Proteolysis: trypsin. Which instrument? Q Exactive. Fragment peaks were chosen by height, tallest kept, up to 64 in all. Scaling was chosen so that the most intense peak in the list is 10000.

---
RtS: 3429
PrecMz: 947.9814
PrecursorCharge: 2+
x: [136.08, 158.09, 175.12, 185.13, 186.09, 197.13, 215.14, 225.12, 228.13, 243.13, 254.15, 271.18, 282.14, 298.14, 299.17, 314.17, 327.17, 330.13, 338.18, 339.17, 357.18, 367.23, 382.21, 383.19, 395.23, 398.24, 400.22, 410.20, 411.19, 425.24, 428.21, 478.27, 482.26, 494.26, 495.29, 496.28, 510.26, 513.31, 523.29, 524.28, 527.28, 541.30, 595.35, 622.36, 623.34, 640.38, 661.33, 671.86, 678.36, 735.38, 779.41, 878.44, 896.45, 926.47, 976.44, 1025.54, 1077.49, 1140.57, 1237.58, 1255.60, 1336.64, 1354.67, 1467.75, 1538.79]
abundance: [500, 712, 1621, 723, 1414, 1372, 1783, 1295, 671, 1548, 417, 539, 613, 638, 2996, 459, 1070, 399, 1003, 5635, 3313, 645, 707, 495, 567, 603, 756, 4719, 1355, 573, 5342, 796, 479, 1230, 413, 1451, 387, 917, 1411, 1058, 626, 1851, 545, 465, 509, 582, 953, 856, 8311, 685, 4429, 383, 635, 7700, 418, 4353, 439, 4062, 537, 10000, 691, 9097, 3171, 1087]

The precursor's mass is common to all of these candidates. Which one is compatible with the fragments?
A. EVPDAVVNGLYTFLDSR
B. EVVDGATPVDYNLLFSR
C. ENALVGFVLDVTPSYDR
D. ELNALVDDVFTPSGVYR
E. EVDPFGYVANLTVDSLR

Choose D, ELNALVDDVFTPSGVYR. The b and y ions that match come to 1 for A, 1 for B, 4 for C, 15 for D and 1 for E.

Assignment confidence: 99%
Interpreted peaks: 1255.60: y11 | 1354.67: y12 | 678.36: y6 | 926.47: y8 | 339.17: b3-H2O | 428.21: b4 | 410.20: b4-H2O | 779.41: y7 | 1025.54: y9 | 1140.57: y10 | 357.18: b3 | 1467.75: y13 | 299.17: int LNA | 541.30: b5 | 215.14: a2 | 175.12: y1 | 243.13: b2 | 186.09: int NA | 523.29: b5-H2O | 411.19: b4-NH3 | 225.12: b2-H2O | 1538.79: y14 | 338.18: y2 | 661.33: y6-NH3 | 513.31: a5 | 400.22: a4 | 185.13: int AL | 158.09: y1-NH3 | 228.13: int LN | 398.24: int NALV | 1237.58: y11-H2O | 623.34: b6-NH3 | 136.08: imm(Y) | 622.36: b6-H2O | 330.13: int VDD